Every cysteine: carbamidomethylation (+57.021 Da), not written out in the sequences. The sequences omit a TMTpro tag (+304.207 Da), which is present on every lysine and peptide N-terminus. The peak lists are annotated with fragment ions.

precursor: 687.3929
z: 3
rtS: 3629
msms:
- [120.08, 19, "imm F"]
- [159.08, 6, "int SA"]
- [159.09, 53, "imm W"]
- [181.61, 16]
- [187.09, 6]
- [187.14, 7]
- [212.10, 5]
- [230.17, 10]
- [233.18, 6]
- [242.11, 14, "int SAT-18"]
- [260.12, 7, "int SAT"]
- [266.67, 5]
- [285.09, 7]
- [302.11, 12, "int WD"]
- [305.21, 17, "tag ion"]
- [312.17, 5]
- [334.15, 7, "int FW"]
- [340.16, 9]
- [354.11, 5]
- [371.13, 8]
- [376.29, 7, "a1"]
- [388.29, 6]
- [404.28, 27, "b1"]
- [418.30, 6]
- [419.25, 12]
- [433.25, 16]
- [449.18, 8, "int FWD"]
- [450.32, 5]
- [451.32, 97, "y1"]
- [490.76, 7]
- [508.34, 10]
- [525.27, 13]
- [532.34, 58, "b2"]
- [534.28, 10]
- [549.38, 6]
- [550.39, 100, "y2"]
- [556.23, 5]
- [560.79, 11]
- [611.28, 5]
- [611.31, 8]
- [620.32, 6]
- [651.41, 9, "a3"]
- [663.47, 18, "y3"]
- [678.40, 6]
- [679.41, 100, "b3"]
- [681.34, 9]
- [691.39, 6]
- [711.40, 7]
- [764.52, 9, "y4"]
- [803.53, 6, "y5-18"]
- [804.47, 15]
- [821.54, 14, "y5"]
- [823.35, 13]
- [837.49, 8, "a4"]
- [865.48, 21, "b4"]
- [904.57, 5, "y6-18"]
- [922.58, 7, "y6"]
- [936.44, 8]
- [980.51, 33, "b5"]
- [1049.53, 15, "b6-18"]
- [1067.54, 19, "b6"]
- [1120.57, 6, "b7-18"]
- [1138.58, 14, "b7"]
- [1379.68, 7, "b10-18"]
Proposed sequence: VQFWDSATGTLVK (prob. 99%)
Modifications: only the fixed ones
Theoretical neutral mass: 2059.1599 Da
Bonds covered: 12 of 12
Protein: U3 small nucleolar RNA-associated protein 4 homolog (UTP4, Q969X6)
Residues: 218-230

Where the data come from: Organism of origin: Homo sapiens. Urea lysis, reduction and alkylation, chloroform-methanol precipitation, LysC/trypsin digestion, TMT labelling, basic pH reversed-phase fractionation (96 concatenated to 24, 12 analysed), LC-MS/MS on Orbitrap Eclipse. Recorded for this sample: material: Merkel cell carcinoma cells. Digestion was done with trypsin. Data were collected with HCD fragmentation on Orbitrap Eclipse.